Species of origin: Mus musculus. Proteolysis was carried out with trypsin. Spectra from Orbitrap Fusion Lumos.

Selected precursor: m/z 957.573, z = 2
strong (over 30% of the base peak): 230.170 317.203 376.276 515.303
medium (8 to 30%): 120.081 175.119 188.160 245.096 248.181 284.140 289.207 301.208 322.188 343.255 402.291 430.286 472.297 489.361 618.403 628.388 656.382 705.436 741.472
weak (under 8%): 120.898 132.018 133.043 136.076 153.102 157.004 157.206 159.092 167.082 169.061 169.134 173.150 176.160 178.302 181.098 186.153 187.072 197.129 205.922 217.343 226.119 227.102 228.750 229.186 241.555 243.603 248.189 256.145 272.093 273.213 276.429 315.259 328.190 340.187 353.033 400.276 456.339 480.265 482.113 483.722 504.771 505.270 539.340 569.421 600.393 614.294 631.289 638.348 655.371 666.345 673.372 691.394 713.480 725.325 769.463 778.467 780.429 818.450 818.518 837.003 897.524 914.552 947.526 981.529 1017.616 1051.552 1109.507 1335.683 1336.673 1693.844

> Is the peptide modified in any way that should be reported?
Yes, it has a TMT 6/10/11-plex tag on the N-terminus and a TMT 6/10/11-plex tag on K13.

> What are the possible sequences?
- (+229.16)-SLPELQQALSELK(+229.16) (prob. 0.99)

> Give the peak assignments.
230.17	intact tag
376.28	y1
317.20	b1
430.29	b2
628.39	a4
741.47	a5
489.36	y2
656.38	b4
402.29	a2
289.21	a1
705.44	y4
618.40	y3
340.19	int. LPE
897.52	b6
1017.62	y7
818.52	y5
600.39	y3-H2O
769.46	b5

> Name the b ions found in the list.
b1, b2, b4, b5 and b6.

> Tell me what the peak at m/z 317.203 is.
m/z 317.203: b1, the first residue (S), charge 1+.